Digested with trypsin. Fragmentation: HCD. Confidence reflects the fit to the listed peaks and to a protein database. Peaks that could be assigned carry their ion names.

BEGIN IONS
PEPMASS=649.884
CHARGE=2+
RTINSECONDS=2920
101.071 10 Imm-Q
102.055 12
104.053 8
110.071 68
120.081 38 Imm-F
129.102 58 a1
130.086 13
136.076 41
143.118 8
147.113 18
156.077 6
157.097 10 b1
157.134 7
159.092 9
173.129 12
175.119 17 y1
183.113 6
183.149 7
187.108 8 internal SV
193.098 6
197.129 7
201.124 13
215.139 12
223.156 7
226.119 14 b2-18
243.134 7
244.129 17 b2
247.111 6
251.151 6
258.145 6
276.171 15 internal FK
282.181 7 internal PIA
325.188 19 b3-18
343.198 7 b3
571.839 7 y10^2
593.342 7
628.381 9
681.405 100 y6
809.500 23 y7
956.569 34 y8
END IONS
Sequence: [Carbamyl]-LSVFKPIAQPR
Reliability: likely
Neutral mass: 1297.753 Da